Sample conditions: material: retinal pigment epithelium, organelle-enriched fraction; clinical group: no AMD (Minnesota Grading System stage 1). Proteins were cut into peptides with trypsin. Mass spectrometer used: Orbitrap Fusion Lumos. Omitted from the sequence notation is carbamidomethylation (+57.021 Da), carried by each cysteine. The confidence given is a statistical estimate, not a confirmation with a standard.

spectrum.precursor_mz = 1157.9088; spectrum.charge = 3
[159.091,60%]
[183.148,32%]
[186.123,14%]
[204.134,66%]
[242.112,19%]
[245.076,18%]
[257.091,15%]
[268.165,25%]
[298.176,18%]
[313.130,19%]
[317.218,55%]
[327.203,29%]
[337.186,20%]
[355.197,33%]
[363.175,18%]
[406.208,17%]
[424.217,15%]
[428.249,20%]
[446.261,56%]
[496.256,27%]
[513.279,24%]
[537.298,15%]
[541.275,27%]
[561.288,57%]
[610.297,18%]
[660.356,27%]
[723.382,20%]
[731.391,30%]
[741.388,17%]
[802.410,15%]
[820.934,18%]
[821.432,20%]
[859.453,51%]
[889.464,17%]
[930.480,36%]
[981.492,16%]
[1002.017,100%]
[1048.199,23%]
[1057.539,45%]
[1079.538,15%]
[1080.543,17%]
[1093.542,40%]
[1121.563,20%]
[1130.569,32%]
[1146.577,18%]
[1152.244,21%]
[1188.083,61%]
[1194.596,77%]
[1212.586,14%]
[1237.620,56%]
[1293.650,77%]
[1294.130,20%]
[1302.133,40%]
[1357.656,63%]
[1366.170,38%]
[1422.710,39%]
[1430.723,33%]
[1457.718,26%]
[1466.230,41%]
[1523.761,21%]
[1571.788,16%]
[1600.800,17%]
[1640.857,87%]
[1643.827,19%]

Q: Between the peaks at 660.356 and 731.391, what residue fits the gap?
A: The gap is 71.035, which matches alanine (A), residue mass 71.037.

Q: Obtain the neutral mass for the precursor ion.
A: 3470.705 Da, where the mass equals 3 times (m/z − 1.00728).

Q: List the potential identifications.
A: WSGPLSLQEVDEQPQHPLHVTYAGAAVDELGK (prob. 99%)

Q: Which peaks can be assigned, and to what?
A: 204.134 = y2 | 317.218 = y3 | 446.261 = y4 | 561.288 = y5 | 660.356 = y6 | 731.391 = y7 | 859.453 = y9 | 930.480 = y10 | 1093.542 = y11 | 1194.596 = y12 | 1430.723 = y14 | 1640.857 = y16 | 820.934 = y16^2+ | 889.464 = y17^2+ | 1002.017 = y19^2+ | 1130.569 = y21^2+ | 1188.083 = y22^2+ | 1237.620 = y23^2+ | 1302.133 = y24^2+ | 1366.170 = y25^2+ | 1422.710 = y26^2+ | 1466.230 = y27^2+ | 541.275 = b5 | 741.388 = b7 | 1212.586 = b11 | 186.123 = y2-H2O | 428.249 = y4-H2O | 1057.539 = y20-NH3^2+ | 1121.563 = y21-H2O^2+ | 1357.656 = y25-NH3^2+ | 1457.718 = y27-NH3^2+ | 313.130 = b3-H2O | 610.297 = b6-H2O | 723.382 = b7-H2O | 1079.538 = b10-H2O | 1080.543 = b10-NH3 | 513.279 = a5 | 1152.244 = precursor-NH3^3+ | 242.112 = internal-SGP | 245.076 = internal-DE | 268.165 = internal-GPL | 298.176 = internal-PLS | 355.197 = internal-SGPL | 363.175 = internal-PQH | 159.091 = immonium W | 821.432 = y16^2+ iso1